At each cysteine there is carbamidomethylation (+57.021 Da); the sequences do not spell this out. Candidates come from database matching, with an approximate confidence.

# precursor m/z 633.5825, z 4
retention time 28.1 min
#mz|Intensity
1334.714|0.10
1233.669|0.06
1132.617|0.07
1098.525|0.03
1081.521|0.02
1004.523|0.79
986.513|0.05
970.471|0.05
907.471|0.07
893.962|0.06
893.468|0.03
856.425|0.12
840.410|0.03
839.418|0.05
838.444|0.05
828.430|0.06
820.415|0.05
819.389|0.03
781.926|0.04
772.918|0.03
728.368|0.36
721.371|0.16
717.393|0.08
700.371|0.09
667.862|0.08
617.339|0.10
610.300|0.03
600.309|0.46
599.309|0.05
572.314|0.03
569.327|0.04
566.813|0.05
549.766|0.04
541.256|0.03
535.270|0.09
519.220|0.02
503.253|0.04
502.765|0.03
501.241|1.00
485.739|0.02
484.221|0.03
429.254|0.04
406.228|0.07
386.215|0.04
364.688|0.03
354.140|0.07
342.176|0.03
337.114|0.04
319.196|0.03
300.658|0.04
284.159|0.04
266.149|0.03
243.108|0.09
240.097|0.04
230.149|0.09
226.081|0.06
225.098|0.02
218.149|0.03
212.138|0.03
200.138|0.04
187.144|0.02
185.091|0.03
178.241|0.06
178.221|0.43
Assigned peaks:
| m/z | ion |
|---|---|
| 218.149 | y2 +AK |
| 319.196 | y3 +T |
| 406.228 | y4 +S |
| 535.270 | y5 +E |
| 721.371 | y7 +SV |
| 907.471 | y9 +SV |
| 1004.523 | y10 +P |
| 502.765 | y10²⁺ |
| 1132.617 | y11 +K |
| 566.813 | y11²⁺ |
| 1233.669 | y12 +T |
| 617.339 | y12²⁺ |
| 1334.714 | y13 +T |
| 667.862 | y13²⁺ |
| 717.393 | y14²⁺ +V |
| 838.444 | y16²⁺ +NQ |
| 386.215 | b4 |
| 501.241 | b5 +D |
| 600.309 | b6 +V |
| 300.658 | b6²⁺ |
| 728.368 | b7 +Q |
| 364.688 | b7²⁺ |
| 856.425 | b8 +Q |
| 970.471 | b9 +N |
| 485.739 | b9²⁺ |
| 1098.525 | b10 +Q |
| 549.766 | b10²⁺ |
| 200.138 | y2-H2O |
| 986.513 | y10-H2O |
| 893.468 | y17-H2O²⁺ |
| 893.962 | y17-NH3²⁺ |
| 541.256 | b10-NH3²⁺ |
| 572.314 | a6 |
| 700.371 | a7 |
| 828.430 | a8 |
| 185.091 | PS internal |
| 212.138 | TK-H2O internal |
| 230.149 | TK internal |
| 243.108 | QN internal |
| 266.149 | PSV-H2O internal |
| 284.159 | PSV internal |
| 342.176 | NQV internal |
Peptide call: RAASDVQQNQVTTKPSVSVESTAK
Certainty: 0.99
Chemical formula: C104H179N33O40
Cleavages seen: 17 of 23
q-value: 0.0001

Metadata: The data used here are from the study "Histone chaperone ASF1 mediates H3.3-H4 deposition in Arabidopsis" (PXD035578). Organism(s): Arabidopsis thaliana. Sample details: strain: Col-0; method: IP-MS, 140 min gradient, Orbitrap. Proteolysis: trypsin. Fragmentation | HCD.